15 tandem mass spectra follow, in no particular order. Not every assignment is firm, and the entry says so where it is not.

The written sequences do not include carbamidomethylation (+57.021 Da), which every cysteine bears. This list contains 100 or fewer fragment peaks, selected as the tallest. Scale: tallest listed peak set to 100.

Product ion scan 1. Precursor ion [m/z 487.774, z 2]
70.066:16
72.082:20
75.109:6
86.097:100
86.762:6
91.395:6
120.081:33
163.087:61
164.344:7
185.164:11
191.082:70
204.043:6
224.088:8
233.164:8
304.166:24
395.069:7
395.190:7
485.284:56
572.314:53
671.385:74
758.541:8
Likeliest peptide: no peptide assigned

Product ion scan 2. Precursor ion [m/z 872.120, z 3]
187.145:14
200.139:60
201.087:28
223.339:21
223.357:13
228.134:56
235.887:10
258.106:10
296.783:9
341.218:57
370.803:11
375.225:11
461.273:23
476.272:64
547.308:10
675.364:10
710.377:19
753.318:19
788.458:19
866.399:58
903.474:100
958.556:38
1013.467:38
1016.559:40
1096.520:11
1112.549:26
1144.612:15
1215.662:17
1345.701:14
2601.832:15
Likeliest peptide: unassigned

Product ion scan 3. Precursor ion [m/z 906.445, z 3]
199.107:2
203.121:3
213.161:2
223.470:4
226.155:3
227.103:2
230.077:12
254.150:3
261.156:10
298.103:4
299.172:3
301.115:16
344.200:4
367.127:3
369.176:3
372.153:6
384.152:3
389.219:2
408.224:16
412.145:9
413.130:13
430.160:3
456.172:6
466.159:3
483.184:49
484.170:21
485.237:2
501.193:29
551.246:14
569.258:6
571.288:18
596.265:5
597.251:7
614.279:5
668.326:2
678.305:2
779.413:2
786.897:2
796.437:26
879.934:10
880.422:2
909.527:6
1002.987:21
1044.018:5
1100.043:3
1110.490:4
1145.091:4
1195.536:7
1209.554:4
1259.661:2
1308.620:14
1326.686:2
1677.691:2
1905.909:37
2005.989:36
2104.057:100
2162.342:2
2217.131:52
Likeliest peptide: unknown

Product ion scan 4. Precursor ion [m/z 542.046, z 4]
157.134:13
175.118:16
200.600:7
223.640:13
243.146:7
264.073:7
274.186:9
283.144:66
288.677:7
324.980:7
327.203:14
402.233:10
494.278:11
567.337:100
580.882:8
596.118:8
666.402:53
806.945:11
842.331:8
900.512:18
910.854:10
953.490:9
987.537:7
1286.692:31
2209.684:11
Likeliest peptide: unidentified

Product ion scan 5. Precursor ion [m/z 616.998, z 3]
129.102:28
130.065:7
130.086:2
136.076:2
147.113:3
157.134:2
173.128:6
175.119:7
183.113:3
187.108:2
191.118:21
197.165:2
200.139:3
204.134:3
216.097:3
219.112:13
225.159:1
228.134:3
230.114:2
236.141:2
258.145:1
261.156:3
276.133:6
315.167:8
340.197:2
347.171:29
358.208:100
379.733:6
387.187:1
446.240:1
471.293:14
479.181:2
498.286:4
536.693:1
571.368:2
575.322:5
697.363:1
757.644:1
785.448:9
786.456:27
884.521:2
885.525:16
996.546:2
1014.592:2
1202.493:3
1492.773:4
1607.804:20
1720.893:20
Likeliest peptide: no peptide assigned

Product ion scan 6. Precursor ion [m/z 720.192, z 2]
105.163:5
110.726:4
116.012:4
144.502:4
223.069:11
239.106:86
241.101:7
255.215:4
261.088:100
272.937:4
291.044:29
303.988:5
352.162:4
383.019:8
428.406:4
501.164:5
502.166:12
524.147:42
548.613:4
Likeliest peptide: unknown

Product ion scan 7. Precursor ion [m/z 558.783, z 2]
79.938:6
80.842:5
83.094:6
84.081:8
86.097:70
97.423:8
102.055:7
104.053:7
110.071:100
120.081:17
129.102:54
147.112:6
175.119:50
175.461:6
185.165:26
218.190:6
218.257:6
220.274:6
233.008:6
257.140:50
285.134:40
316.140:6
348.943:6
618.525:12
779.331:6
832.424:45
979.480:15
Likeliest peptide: HFWTLAADR (possible, 45%)
Fragment assignments:
immonium L/I	86.097
immonium H	110.071
immonium F	120.081
y1	175.119
a2	257.140
b2	285.134
y7	832.424
y8	979.480

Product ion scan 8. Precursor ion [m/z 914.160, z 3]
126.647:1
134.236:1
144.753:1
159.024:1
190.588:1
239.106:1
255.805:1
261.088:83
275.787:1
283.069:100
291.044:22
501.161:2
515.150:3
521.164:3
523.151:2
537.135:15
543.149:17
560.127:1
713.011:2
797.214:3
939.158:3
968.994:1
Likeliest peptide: unidentified

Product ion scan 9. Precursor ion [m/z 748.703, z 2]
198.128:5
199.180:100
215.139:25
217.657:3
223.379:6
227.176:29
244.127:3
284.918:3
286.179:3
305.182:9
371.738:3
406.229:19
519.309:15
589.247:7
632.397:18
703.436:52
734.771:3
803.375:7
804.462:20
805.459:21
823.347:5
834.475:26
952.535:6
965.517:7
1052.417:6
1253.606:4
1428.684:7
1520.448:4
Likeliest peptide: unidentified

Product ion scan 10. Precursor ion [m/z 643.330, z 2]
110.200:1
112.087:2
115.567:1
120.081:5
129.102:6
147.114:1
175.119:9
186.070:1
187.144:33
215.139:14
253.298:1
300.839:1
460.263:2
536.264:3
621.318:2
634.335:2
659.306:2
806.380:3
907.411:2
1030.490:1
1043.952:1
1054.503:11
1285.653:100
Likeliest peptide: TIFTFSERER (likely, 75%)
Fragment assignments:
immonium R-NH3	112.087
immonium F	120.081
y1	175.119
a2	187.144
b2	215.139
y3	460.263
y8(2+)	536.264
precursor-H2O(2+)	634.335
y5-NH3	659.306
y6-NH3	806.380
y7-NH3	907.411
y8-NH3	1054.503
precursor	1285.653

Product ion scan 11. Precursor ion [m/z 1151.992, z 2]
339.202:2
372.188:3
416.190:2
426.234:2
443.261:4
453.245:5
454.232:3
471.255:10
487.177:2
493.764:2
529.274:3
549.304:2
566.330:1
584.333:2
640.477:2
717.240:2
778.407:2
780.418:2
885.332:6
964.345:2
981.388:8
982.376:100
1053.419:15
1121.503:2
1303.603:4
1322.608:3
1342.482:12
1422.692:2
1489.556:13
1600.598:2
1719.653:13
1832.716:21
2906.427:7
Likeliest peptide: no confident match

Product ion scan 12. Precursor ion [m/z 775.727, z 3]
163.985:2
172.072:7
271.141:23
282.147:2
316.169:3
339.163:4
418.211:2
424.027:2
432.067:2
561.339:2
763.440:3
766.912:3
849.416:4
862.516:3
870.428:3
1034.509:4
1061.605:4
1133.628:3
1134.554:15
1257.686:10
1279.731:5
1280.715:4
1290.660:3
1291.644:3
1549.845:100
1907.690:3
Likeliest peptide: unidentified

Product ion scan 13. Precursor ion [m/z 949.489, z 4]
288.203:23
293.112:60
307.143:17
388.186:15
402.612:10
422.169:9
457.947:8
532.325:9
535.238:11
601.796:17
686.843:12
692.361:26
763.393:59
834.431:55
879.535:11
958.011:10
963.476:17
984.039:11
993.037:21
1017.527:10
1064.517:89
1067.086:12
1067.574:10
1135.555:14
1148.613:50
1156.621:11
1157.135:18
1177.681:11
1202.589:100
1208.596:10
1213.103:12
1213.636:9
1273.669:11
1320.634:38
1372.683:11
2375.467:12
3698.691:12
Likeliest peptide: none found

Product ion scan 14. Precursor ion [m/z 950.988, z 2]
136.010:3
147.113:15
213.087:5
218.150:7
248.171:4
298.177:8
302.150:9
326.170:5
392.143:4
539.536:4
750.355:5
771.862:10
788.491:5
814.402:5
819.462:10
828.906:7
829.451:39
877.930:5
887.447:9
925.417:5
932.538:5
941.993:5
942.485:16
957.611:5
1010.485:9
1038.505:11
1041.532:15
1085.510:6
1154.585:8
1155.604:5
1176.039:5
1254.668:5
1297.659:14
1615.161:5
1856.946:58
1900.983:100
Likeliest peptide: no peptide assigned

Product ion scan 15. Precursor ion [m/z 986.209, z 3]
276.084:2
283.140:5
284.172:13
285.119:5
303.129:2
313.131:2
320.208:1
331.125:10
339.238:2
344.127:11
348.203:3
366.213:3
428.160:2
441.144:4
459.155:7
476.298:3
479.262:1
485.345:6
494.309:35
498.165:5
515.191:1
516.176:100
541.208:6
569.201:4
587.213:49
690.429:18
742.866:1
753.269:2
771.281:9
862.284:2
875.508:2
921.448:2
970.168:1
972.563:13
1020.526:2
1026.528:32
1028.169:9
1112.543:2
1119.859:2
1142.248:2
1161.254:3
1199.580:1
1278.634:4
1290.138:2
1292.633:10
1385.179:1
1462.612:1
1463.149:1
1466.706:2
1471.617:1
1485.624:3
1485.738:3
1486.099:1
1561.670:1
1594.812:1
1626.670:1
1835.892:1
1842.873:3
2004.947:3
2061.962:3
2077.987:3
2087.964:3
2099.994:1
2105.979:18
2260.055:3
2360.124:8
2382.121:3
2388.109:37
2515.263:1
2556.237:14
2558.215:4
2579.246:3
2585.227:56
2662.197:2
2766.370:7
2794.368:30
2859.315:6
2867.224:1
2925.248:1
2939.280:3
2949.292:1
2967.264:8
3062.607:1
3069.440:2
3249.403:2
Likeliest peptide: none found

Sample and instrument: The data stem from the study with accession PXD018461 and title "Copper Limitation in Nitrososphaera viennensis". Origin (species): Nitrososphaera viennensis EN76. Biomass filtered, bead-beating lysis, TRIzol protein extraction, methanol/acetone wash, in-solution Lys-C/trypsin digestion, desalting; 0.5 µg peptides on EASY-Spray C18, label-free DDA HCD on Q Exactive Plus. Proteins were cut into peptides with trypsin. Instrument of acquisition: Q Exactive Plus. Charge deconvolution was applied to those fragments whose charge was readable.